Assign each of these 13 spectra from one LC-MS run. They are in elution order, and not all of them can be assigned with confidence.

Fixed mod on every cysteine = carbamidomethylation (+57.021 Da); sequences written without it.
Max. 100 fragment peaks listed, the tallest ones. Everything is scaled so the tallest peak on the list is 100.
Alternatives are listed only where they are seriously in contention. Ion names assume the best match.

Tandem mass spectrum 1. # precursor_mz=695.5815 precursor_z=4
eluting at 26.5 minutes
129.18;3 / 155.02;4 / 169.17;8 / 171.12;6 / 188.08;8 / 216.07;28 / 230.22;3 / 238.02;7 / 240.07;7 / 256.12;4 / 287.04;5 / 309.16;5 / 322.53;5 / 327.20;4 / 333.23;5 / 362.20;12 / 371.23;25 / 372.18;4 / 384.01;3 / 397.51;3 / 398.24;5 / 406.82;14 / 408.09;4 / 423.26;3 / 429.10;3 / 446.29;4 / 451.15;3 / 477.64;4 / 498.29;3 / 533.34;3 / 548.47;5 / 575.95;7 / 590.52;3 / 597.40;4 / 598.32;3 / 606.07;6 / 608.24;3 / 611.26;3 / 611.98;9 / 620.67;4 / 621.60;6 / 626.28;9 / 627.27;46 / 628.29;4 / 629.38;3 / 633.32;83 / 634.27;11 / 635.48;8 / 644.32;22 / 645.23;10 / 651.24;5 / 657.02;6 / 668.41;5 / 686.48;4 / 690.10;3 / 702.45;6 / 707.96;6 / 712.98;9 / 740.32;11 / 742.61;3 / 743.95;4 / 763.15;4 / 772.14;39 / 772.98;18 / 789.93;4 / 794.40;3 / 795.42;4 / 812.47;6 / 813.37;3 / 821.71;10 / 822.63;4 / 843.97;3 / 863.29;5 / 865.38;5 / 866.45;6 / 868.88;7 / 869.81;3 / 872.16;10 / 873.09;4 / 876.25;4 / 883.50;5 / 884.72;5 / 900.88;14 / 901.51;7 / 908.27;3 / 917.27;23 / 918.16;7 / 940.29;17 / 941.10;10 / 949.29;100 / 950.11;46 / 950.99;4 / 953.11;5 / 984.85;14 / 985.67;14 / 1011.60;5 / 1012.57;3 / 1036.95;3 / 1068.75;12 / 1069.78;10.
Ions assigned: 188.08: a2; 216.07: b2; 287.04: b3; 333.23: y3; 371.23: b8++; 406.82: b9++; 446.29: y4; 626.28: b7-H2O; 627.27: b7-NH3 or y19-H2O+++; 633.32: y19+++; 644.32: b7; 645.23: b7 iso1; 702.45: y6; 712.98: y22+++; 772.14: y15++; 821.71: y16++; 872.16: y17++; 900.88: y18++; 949.29: y19++; 984.85: y20++; 1068.75: y22++
Likeliest peptide: NTAGGDQPAAPGTVGAM[+15.9949]NAAGHDQKLGEK
Estimated confidence: very high, 99%

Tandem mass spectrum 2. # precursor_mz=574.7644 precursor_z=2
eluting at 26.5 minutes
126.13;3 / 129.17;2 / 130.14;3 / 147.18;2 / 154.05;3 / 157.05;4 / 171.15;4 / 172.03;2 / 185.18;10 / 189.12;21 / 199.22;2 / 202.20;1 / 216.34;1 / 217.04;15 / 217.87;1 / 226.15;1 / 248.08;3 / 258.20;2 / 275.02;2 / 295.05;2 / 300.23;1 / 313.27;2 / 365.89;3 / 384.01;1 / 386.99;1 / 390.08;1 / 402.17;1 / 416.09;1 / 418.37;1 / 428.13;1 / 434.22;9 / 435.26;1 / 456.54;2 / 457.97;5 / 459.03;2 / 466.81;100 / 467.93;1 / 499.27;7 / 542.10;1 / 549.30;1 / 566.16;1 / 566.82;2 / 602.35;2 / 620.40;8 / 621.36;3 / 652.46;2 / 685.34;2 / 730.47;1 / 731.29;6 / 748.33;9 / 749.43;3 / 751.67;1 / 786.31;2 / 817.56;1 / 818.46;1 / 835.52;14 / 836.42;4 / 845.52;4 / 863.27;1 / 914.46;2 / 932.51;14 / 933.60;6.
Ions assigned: 129.17: y1-H2O; 130.14: y1-NH3; 189.12: a2; 217.04: b2; 248.08: y2; 434.22: y3; 435.26: y3 iso1; 466.81: y8++; 620.40: y5; 621.36: y5 iso1; 731.29: y6-NH3; 748.33: y6; 749.43: y6 iso1; 835.52: y7; 836.42: y7 iso1; 914.46: y8-H2O; 932.51: y8; 933.60: y8 iso1
Likeliest peptide: SEPSQADWTK
Estimated confidence: very high, 99%

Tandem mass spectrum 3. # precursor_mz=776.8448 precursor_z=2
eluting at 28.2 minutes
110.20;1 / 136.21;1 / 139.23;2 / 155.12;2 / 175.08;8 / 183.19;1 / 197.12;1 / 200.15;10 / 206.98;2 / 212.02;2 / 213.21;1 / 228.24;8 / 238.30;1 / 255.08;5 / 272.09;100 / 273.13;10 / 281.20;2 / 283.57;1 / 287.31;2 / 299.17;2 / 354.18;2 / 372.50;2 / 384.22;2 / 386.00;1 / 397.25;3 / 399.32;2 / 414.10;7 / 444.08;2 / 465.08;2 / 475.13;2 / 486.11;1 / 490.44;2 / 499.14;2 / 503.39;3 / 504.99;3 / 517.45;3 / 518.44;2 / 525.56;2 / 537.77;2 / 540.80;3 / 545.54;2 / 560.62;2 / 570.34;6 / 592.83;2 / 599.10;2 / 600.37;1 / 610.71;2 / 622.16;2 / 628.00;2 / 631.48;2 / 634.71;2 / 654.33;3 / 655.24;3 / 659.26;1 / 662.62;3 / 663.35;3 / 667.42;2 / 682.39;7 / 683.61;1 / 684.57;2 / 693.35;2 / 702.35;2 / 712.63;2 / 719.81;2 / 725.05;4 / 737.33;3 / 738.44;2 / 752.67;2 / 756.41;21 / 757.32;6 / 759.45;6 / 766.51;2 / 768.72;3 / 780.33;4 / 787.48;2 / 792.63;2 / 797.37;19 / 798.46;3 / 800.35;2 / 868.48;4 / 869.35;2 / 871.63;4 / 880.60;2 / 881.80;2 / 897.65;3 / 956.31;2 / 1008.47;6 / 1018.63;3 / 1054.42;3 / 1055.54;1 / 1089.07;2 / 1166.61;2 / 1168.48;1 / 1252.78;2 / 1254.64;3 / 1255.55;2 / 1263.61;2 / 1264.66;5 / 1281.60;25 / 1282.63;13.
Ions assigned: 175.08: y1; 200.15: a2; 228.24: b2; 272.09: y2; 397.25: b4-NH3; 414.10: b4; 444.08: y4; 504.99: y9++; 570.34: y10++; 628.00: y11++; 663.35: y12++; 682.39: b6; 756.41: y7; 757.32: y7 iso1; 780.33: b7-NH3; 797.37: b7; 798.46: b7 iso1; 1008.47: y9; 1254.64: y11; 1255.55: y11 iso1; 1263.61: b12-H2O; 1264.66: b12-NH3; 1281.60: b12; 1282.63: b12 iso1
Likeliest peptide: NIADMHDPSQGDPR
Estimated confidence: very high, 99%

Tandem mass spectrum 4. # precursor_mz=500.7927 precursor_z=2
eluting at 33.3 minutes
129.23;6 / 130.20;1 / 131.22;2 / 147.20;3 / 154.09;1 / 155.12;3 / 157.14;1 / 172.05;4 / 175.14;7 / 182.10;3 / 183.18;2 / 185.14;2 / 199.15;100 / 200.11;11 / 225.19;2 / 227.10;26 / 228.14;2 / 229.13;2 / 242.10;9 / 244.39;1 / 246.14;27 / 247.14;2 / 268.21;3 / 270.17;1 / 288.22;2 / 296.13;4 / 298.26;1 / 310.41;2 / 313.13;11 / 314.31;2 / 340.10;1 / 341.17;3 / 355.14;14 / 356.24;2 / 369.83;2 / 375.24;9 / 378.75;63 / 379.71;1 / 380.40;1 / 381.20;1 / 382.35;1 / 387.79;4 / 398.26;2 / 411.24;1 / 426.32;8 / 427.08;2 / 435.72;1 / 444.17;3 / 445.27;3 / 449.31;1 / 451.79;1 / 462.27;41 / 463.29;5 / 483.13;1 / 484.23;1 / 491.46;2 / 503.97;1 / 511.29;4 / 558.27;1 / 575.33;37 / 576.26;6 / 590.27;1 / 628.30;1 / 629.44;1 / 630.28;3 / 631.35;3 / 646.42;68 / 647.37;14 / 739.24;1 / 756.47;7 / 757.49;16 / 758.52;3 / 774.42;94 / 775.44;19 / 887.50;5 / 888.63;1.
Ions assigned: 175.14: y1; 199.15: a2; 227.10: b2; 229.13: y2-NH3; 246.14: y2; 288.22: y5++; 355.14: b3; 356.24: b3 iso1; 375.24: y3; 378.75: y7-H2O++; 387.79: y7++; 398.26: a4; 426.32: b4; 462.27: y4; 463.29: y4 iso1; 575.33: y5; 576.26: y5 iso1; 646.42: y6; 647.37: y6 iso1; 756.47: y7-H2O; 757.49: y7-NH3; 758.52: y7-NH3 iso1; 774.42: y7; 775.44: y7 iso1; 887.50: y8; 888.63: y8 iso1
Likeliest peptide: IIQAISEAR
Estimated confidence: very high, 99%

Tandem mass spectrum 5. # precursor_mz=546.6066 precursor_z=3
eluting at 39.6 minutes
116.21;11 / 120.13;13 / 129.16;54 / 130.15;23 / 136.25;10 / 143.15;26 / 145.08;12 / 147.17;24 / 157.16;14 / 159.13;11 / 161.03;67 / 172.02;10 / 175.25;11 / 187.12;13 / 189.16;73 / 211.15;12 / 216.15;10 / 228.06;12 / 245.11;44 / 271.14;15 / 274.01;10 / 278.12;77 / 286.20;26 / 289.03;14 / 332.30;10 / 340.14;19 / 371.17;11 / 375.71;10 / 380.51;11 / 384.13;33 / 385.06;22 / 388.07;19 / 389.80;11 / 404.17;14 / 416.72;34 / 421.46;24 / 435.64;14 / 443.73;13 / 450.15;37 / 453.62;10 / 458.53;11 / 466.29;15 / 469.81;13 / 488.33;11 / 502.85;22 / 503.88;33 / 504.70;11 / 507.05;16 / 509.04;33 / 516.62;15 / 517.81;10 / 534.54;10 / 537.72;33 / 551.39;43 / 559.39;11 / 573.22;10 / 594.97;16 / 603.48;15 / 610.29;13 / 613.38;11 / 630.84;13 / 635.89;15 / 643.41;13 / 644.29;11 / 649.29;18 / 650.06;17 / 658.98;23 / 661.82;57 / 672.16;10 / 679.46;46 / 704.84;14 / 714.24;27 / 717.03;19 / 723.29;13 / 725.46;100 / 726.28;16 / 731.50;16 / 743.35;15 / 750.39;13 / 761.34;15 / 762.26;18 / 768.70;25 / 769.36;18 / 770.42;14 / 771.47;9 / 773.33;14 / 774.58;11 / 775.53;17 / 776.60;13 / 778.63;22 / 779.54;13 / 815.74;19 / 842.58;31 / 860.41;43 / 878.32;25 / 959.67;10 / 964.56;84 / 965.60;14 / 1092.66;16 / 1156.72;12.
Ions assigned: 129.16: y1-H2O; 147.17: y1; 161.03: a2; 189.16: b2; 278.12: y2; 286.20: b3-H2O; 389.80: y7++; 450.15: y4; 551.39: y5; 603.48: y11++; 679.46: y6; 725.46: y13++; 761.34: b7; 860.41: b8; 959.67: b9; 964.56: y9; 965.60: y9 iso1; 1092.66: y10
Likeliest peptide: TSDELKSVVQTGDMK
Estimated confidence: very high, 99%

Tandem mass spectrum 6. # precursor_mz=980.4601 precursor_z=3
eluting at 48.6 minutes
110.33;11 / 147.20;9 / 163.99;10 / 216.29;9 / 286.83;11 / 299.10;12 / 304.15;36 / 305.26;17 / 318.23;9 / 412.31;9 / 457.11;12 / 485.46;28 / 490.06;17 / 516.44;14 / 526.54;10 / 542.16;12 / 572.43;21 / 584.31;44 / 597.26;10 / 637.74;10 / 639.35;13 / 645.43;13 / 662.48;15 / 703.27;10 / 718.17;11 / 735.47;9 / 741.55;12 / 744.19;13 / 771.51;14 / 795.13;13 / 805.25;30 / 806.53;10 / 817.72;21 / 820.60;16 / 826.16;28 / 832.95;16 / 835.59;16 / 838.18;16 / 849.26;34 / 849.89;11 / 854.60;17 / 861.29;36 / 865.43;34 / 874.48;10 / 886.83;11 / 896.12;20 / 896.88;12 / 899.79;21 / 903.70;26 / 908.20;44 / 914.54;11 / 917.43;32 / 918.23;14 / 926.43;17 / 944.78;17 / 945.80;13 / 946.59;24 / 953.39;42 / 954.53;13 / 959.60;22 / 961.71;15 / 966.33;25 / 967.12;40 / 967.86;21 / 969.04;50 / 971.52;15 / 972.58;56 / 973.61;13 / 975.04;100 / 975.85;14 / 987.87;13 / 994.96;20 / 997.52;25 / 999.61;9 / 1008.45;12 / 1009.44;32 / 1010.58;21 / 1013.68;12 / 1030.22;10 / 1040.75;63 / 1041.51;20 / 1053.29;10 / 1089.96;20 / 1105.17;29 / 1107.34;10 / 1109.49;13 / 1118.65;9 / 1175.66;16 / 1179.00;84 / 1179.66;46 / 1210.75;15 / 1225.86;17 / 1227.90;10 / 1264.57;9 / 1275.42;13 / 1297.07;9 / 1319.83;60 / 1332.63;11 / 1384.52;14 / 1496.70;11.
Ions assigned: 304.15: y2; 584.31: b5; 805.25: b13++; 908.20: b15-H2O++ or y24+++; 917.43: b15++; 997.52: b8; 1008.45: y10; 1040.75: y19++; 1105.17: y20++; 1107.34: y11; 1179.00: y21++; 1225.86: b22++
Likeliest peptide: AFEHVFEHLDRLNSHVSTGGSEGEER
Estimated confidence: very high, 99%

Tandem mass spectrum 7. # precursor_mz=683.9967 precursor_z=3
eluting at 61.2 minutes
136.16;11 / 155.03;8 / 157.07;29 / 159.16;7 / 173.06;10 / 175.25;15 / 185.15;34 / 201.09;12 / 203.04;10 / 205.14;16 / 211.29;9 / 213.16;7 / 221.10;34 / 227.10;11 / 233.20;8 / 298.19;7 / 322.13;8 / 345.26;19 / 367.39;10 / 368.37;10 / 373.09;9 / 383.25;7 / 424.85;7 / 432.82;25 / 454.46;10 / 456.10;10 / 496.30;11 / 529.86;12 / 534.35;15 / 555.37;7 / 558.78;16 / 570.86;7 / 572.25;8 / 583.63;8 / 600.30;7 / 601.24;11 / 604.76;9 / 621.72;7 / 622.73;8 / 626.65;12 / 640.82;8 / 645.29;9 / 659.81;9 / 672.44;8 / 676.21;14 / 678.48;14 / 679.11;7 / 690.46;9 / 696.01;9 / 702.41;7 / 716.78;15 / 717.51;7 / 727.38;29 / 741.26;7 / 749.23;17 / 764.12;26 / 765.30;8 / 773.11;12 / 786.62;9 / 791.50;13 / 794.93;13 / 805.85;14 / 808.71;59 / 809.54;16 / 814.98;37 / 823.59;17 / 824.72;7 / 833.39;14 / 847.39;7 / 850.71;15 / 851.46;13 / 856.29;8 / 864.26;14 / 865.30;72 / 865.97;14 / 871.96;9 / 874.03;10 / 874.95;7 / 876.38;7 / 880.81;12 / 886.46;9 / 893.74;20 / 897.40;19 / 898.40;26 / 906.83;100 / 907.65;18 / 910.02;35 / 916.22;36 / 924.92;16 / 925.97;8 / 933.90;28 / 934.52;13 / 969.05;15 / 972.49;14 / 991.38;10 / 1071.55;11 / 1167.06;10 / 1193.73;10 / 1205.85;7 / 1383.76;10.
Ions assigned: 136.16: imm Y; 157.07: a2; 185.15: b2; 203.04: y2-H2O; 221.10: y2; 322.13: y3; 496.30: b5-H2O; 600.30: y10++; 808.71: b14++; 833.39: y14++ or b8-H2O; 851.46: b8; 865.30: b15++; 906.83: b16-H2O++ or b16-NH3++; 933.90: y16++; 969.05: y17++; 1071.55: y9
Likeliest peptide: IATVEAEHQAMRDYITMA
Estimated confidence: high, 90%

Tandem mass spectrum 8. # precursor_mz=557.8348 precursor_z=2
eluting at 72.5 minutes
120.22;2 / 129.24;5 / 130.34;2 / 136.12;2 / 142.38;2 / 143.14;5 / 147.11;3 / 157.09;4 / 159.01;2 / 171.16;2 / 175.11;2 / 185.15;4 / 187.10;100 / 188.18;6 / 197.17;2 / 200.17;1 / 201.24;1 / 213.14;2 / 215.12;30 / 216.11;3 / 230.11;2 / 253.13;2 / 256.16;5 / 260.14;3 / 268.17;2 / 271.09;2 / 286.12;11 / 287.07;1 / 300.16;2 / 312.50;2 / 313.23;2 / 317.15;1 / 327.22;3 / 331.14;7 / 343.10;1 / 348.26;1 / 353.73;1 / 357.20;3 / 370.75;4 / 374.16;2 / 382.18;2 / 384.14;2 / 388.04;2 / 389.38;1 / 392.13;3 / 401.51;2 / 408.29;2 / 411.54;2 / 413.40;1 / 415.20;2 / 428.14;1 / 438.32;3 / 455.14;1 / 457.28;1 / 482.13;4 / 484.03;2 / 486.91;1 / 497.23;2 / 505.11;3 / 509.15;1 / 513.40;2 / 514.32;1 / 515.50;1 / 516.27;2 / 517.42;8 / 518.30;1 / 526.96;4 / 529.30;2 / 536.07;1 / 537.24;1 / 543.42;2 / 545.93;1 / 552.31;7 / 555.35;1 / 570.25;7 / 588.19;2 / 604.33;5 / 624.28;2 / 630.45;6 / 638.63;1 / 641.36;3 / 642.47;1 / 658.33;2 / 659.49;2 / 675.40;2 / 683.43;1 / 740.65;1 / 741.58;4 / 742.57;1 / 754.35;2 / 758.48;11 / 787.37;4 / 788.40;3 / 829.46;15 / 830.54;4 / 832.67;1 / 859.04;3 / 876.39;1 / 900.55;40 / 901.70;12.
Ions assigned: 147.11: y1; 159.01: imm W; 187.10: a2; 215.12: b2; 260.14: y2; 286.12: b3; 313.23: y3-H2O; 331.14: y3; 357.20: b4; 517.42: y4; 518.30: y4 iso1; 630.45: y5; 758.48: y6; 829.46: y7; 830.54: y7 iso1; 900.55: y8; 901.70: y8 iso1
Likeliest peptide: TLAAQLWALK
Estimated confidence: very high, 99%

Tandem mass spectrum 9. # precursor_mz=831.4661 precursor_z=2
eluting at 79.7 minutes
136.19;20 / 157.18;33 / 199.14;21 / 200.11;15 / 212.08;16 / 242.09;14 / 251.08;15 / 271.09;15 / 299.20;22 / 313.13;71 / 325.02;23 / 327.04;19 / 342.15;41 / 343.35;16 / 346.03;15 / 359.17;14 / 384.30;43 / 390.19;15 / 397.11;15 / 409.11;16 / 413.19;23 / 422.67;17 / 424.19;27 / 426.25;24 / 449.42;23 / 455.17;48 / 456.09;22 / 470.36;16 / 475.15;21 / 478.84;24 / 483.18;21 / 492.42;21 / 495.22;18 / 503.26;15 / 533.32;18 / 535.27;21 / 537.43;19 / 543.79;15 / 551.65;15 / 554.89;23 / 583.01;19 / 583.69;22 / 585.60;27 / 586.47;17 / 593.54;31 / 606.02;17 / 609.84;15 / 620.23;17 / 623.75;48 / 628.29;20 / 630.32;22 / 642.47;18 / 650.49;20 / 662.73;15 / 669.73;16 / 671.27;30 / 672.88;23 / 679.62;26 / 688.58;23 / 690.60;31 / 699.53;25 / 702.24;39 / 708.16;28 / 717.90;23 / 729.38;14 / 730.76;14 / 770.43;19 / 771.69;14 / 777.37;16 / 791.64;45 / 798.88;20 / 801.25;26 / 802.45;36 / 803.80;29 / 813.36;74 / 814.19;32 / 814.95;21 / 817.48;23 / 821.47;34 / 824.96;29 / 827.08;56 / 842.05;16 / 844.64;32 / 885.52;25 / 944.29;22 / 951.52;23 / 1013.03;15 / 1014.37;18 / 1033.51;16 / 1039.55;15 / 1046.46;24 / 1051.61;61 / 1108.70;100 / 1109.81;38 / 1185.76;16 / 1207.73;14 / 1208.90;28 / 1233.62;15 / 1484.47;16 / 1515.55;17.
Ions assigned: 136.19: imm Y; 157.18: a2; 313.13: b3; 384.30: b4; 455.17: b5; 537.43: b6-NH3; 554.89: y10++; 1051.61: y9; 1108.70: y10; 1109.81: y10 iso1; 1207.73: y11
Likeliest peptide: ALQAAVGPGFYIVVEK
Estimated confidence: high, 90%

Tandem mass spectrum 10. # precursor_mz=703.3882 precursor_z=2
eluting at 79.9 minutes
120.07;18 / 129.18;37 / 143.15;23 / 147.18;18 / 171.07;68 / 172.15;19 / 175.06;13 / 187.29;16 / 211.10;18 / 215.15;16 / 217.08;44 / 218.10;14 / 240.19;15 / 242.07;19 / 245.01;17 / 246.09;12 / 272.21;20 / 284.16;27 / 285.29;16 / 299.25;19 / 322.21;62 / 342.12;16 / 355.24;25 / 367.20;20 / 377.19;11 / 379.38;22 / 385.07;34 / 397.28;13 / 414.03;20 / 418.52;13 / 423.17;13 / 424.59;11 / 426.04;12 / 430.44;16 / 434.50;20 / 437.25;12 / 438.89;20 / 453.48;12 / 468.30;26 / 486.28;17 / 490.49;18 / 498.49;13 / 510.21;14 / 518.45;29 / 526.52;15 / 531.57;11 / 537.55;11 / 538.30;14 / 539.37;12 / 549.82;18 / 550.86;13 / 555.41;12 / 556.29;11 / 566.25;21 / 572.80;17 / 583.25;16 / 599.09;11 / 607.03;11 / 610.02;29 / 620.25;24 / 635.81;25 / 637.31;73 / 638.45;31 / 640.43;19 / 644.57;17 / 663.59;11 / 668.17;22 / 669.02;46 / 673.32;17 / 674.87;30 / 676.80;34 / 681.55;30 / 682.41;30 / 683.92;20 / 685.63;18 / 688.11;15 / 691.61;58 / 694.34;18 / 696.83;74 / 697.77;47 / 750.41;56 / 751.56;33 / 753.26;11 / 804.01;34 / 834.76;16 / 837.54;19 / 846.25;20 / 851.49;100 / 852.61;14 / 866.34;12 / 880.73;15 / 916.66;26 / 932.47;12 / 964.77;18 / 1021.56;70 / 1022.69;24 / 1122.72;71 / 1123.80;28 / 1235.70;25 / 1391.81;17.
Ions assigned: 120.07: imm F; 143.15: a2; 171.07: b2; 175.06: y1; 284.16: b3; 322.21: y2; 437.25: y3; 555.41: b6; 566.25: y4; 620.25: y5-NH3; 637.31: y5; 638.45: y5 iso1; 694.34: prec-H2O++; 750.41: y6; 751.56: y6 iso1; 851.49: y7; 852.61: y7 iso1; 1021.56: y9; 1022.69: y9 iso1; 1122.72: y10; 1123.80: y10 iso1; 1235.70: y11
Likeliest peptide: VALTGLTIAEDFR
Estimated confidence: very high, 99%

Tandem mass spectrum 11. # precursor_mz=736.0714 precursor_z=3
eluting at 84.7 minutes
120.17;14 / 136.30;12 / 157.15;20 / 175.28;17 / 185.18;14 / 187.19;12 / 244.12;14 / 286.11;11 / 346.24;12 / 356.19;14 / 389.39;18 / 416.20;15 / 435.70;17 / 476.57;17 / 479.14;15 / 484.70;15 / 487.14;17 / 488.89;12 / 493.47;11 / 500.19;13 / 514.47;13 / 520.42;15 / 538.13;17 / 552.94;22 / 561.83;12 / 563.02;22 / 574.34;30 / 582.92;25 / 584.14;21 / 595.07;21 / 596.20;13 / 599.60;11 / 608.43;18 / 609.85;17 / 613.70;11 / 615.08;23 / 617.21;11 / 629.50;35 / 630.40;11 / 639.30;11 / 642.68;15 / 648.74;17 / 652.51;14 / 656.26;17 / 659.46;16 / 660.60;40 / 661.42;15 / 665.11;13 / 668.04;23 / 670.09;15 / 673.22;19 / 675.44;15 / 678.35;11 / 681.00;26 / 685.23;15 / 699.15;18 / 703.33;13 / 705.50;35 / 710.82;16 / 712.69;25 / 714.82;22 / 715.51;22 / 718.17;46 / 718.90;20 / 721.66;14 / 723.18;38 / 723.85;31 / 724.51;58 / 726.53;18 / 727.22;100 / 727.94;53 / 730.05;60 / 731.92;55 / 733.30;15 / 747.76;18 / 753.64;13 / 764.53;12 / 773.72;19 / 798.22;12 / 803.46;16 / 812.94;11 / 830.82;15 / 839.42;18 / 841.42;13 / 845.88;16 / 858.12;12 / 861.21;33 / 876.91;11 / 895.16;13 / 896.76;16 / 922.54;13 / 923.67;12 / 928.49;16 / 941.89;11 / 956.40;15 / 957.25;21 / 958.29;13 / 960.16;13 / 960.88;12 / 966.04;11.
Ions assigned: 120.17: imm F; 175.28: y1; 416.20: b5; 487.14: b6; 574.34: y16+++; 660.60: b14++; 718.17: b15++ or y13-H2O++; 727.22: y13++; 730.05: prec-H2O+++
Likeliest peptide: SGGDVAPGLRPSLLDPLFAPAR
Estimated confidence: low, 45%
Other candidates: something else - low, 55%

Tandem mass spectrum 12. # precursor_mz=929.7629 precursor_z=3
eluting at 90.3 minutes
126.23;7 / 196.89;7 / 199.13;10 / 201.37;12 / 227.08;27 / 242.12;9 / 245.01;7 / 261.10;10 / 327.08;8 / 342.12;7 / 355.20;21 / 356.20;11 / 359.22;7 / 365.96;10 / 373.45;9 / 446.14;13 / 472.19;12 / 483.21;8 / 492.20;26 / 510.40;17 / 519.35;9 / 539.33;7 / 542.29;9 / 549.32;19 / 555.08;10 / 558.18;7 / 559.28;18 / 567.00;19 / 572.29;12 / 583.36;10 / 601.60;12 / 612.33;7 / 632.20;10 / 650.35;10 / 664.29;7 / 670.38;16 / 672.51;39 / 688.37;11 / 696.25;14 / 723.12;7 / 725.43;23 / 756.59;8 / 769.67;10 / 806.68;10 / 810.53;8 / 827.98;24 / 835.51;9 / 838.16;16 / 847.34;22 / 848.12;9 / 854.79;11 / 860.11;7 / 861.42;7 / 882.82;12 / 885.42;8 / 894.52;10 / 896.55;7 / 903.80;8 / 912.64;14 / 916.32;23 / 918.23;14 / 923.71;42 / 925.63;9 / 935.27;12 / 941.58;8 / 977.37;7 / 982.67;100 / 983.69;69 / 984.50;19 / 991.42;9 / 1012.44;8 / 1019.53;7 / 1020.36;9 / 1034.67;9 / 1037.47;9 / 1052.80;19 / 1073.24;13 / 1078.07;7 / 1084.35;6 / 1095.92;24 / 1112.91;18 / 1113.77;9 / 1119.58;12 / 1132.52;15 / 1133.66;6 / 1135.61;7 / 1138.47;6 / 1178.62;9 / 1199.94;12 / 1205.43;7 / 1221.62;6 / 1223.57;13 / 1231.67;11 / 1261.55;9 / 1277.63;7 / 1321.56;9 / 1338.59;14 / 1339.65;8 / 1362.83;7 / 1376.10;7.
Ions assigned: 359.22: y3; 519.35: b8++; 559.28: y5; 672.51: y6; 725.43: y13++; 894.52: b15-H2O++; 923.71: prec-H2O+++; 982.67: y9; 983.69: y9 iso1; 991.42: y18++; 1037.47: b8; 1135.61: y20-H2O++; 1205.43: b10-H2O; 1223.57: b10; 1338.59: b11; 1339.65: b11 iso1
Likeliest peptide: DCSHFCETVSDPEQLPNVLEAAIR
Estimated confidence: high, 90%

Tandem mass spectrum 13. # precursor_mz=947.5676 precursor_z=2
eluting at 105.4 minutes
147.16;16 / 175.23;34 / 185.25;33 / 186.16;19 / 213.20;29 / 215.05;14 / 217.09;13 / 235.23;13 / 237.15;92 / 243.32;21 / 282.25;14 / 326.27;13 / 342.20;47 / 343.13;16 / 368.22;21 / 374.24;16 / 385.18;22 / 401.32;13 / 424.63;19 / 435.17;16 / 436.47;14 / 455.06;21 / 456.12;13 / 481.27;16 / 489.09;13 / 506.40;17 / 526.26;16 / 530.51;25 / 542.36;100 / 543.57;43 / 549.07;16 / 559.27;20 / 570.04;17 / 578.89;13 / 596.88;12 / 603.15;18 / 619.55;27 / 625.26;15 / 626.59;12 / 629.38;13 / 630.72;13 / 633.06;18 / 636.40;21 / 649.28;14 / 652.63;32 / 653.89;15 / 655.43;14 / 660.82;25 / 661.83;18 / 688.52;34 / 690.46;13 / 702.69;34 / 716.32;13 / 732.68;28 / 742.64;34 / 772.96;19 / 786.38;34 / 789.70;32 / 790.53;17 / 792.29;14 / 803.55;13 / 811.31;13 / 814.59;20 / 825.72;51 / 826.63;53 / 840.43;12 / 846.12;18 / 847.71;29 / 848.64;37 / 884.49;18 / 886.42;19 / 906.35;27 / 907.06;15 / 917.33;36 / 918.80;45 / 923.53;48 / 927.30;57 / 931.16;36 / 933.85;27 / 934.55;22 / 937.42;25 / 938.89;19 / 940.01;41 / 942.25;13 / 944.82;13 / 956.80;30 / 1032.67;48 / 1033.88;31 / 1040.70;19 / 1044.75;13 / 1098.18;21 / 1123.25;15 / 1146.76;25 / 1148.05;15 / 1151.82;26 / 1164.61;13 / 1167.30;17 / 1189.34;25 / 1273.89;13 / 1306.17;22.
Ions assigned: 147.16: y1; 185.25: a2; 213.20: b2; 243.32: y2-NH3; 342.20: b3; 374.24: y3; 526.26: b5; 542.36: y5; 655.43: y6; 742.64: b7; 825.72: y8; 956.80: b9
Likeliest peptide: VIEIADTLTLGLLPANLK
Estimated confidence: high, 90%

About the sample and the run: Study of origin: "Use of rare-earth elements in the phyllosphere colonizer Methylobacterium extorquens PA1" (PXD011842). Taxonomy: Methylorubrum extorquens PA1. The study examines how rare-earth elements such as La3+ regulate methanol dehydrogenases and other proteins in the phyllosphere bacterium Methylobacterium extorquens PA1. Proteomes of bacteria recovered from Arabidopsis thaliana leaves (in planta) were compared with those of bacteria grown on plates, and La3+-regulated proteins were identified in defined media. Sample conditions: strain: PA1; material: bacterial cells; setting: in planta (Arabidopsis thaliana phyllosphere). Peptides were generated by digestion with trypsin. The instrument was Orbitrap Fusion, and the fragmentation method was HCD. Fragment m/z values are accurate only to about 0.5.